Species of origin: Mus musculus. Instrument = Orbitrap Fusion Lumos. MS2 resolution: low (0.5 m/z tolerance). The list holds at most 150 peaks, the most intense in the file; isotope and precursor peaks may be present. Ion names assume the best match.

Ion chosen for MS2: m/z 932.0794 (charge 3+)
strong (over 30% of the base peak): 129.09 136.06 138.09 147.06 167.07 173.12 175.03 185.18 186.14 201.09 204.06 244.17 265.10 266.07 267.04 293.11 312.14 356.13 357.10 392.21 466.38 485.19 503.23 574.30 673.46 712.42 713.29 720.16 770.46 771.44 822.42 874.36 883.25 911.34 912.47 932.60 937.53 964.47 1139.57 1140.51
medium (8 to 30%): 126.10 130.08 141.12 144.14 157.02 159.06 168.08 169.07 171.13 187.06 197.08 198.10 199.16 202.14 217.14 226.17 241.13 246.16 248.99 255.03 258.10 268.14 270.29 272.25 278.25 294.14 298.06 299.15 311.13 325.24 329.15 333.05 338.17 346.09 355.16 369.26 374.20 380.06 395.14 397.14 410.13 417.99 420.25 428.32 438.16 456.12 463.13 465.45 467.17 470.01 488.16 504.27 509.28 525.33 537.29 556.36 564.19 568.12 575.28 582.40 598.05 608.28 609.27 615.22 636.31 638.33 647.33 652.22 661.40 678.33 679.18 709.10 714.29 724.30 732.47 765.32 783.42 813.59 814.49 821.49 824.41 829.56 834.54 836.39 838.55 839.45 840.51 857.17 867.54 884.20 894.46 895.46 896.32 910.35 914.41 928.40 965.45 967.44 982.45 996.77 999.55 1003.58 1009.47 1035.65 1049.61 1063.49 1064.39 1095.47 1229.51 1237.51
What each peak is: 147.06 y1, 246.16 y2, 374.20 y3, 503.23 y4, 574.30 y5, 673.46 y6, 770.46 y7, 937.53 y8, 1237.51 y12, 783.42 y16++, 293.11 b2, 392.21 b3, 463.13 b4, 928.40 b8, 999.55 b9, 1229.51 b11, 615.22 b11++, 129.09 y1-H2O, 839.45 y8-H3PO4, 1139.57 y12-H3PO4, 982.45 b9-NH3, 265.10 a2, 136.06 immonium Y, 575.28 y5 isotope, 771.44 y7 isotope, 1140.51 y12-H3PO4 isotope
Peptide candidates:
1) YEVAAQHEADDGSALGDGAS(ph)PVAEQVK, confident, 98%
Mods: phosphorylation on S20
Formula: C114H177N32O48P
Calculated monoisotopic mass: 2793.2131 Da
Precursor error: +1.2 ppm
Protein match: Y+L amino acid transporter 1 (Slc7a7, Q9Z1K8)